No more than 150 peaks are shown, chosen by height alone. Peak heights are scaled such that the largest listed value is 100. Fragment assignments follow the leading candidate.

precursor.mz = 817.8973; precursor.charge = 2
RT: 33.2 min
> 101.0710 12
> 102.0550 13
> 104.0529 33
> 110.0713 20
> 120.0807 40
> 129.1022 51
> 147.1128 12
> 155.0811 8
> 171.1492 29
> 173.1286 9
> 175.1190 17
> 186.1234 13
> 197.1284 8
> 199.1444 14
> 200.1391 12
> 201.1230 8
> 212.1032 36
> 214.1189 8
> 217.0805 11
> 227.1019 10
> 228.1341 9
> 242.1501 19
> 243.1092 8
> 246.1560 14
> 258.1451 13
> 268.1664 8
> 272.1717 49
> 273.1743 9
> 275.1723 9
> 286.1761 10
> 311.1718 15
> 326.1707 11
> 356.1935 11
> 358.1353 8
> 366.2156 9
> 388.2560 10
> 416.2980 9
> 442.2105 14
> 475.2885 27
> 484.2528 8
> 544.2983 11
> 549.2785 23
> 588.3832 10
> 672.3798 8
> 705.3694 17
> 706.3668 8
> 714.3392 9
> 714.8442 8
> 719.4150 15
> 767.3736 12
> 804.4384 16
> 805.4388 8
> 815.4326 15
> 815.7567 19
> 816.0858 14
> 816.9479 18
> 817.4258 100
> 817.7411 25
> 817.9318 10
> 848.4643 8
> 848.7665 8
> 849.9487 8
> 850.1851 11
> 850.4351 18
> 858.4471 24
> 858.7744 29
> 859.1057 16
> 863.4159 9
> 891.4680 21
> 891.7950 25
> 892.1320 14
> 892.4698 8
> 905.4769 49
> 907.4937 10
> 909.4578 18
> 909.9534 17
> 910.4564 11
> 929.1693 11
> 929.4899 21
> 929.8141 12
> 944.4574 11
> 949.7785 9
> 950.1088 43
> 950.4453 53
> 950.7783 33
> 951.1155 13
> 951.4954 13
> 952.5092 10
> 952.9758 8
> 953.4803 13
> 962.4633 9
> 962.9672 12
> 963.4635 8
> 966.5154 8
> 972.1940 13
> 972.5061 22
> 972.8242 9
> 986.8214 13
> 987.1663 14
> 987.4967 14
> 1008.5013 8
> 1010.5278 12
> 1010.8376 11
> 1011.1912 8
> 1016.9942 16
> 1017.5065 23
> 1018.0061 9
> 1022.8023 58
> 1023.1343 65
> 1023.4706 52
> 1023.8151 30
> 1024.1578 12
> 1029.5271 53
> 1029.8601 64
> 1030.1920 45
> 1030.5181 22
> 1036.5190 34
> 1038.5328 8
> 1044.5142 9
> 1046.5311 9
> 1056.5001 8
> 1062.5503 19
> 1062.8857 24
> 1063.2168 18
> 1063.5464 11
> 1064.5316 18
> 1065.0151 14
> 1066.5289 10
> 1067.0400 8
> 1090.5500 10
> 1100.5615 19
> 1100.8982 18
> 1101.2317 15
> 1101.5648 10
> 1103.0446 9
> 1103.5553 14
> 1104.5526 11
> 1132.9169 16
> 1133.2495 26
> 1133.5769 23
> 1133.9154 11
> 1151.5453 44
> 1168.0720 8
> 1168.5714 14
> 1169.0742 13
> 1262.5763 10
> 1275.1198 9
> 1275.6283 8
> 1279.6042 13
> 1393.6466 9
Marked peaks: 147.1128 is y1; 275.1723 is y2; 388.2560 is y3; 475.2885 is y4; 719.4150 is y6; 848.4643 is y7; 905.4769 is y8; 1036.5190 is y9; 1151.5453 is y10; 1279.6042 is y11; 1393.6466 is y12; 242.1501 is b3; 356.1935 is b4; 484.2528 is b5; 129.1022 is y1-H2O; 258.1451 is y2-NH3; 1262.5763 is y11-NH3; 101.0710 is a2; 102.0550 is Imm-E; 104.0529 is Imm-M
Call: AGLNQDMGEMLSLQK
Confidence: confident
Mods: none
Chemical formula: C67H115N19O24S2
Calculated monoisotopic mass: 1633.7804 Da
Error: -0.2 ppm
Backbone bonds with an ion: 11 of 14
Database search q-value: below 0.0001
Organism: Akkermansia muciniphila
Order not shown by the fragments: A1-L3, M10-L11

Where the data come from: Sample organism: Akkermansia muciniphila ATCC BAA-835. Experimental condition: strain: MucT (ATCC BAA-835); material: cells; medium: basal medium; treatment: vehicle control; time: 21 h. The protease used was trypsin. The mass spectrometer used was Orbitrap Exploris 480, with HCD as the fragmentation method.